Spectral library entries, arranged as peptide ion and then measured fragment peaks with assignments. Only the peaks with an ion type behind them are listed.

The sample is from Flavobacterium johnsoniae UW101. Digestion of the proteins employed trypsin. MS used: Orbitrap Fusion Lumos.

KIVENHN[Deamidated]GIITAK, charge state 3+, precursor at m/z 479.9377
BEGIN PEAKS
(129.101,1000) = y1-18
(130.085,227) = y1-17
(147.112,366) = y1
(200.139,74) = y2-18
(201.122,72) = y2-17
(218.149,220) = y2
(229.117,85) = int. VE
(319.197,315) = y3
(410.201,104) = b7-17^2
(432.279,124) = y4
(438.714,123) = b8-17^2
(495.258,73) = b9-17^2
(503.768,133) = b9^2
(540.770,91) = y10-17^2
(567.310,87) = b5-17
(589.807,98) = y11-18^2
(590.303,107) = y11-17^2
(598.814,135) = y11^2
(599.316,155) = y11^2 M+1
(602.384,369) = y6
(655.357,251) = y12^2
(717.410,412) = y7
(854.468,86) = y8
END PEAKS
Confidence in the match: very strong, 99%

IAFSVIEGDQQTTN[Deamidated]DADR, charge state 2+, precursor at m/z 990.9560
BEGIN PEAKS
(157.132,120) = a2
(175.118,376) = y1
(185.128,348) = b2
(217.097,78) = int. FS-18
(235.107,78) = int. FS
(243.133,72) = int. IE
(282.180,129) = int. SVI-18
(288.133,235) = int. AFS-18
(300.191,76) = int. SVI
(306.145,117) = int. AFS
(332.197,79) = b3
(361.182,559) = y3
(401.217,297) = b4-18
(405.210,88) = int. AFSV
(419.228,88) = b4
(476.209,1000) = y4
(490.300,92) = a5
(500.286,70) = b5-18
(518.295,113) = b5
(591.235,293) = y5
(692.281,181) = y6
(793.329,198) = y7
(904.353,70) = y8-17
(1031.436,82) = y9-18
(1032.424,202) = y9-17
(1049.448,298) = y9
(1221.495,552) = y11
(1332.526,159) = y12-18
(1350.536,422) = y12
(1463.622,391) = y13
(1562.693,85) = y14
END PEAKS
Confidence in the match: very strong, 99%